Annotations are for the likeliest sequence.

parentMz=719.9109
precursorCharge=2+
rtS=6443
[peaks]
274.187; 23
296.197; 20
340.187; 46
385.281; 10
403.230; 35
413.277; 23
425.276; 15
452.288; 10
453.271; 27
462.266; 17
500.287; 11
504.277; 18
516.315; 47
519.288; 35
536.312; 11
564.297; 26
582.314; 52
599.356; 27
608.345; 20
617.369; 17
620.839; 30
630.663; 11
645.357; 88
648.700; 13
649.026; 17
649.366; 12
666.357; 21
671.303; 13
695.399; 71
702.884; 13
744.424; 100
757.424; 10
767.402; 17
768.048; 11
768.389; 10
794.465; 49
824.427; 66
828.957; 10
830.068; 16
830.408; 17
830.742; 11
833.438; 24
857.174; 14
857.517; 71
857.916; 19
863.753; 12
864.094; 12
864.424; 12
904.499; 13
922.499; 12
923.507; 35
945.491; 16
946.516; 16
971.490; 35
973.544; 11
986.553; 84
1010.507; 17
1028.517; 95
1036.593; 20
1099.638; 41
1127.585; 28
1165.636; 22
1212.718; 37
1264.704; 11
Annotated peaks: [(274.187, "y2+"), (340.187, "b3+"), (403.230, "y3+"), (425.276, "a4+"), (453.271, "b4+"), (516.315, "y4+"), (564.297, "b5-H2O+"), (582.314, "b5+"), (645.357, "y5+"), (695.399, "b6+"), (744.424, "y6+"), (794.465, "b7+"), (857.517, "y7+"), (923.507, "b8+"), (986.553, "y8+"), (1036.593, "b9+"), (1099.638, "y9+"), (1165.636, "b10+"), (1212.718, "y10+"), (1264.704, "b11+")]
Rank 1: PELLELVELEVR
Confidence in the match: 99%
Not ruled out: none found
Elemental formula: C65H111N15O21
Precursor error: -0.5 ppm
Share of listed intensity explained: 51%
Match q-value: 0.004
Termini: one end was not made by the enzyme
Residues the ladder does not order: P1-E2

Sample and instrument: Conditions of this sample: organism: acid mine drainage microbial community; material: biofilm; time: time point 0; setting: laboratory bioreactor, 40 °C, aerobic. Cleavage enzyme: trypsin. Instrument = LTQ Orbitrap Velos; fragmentation = CID.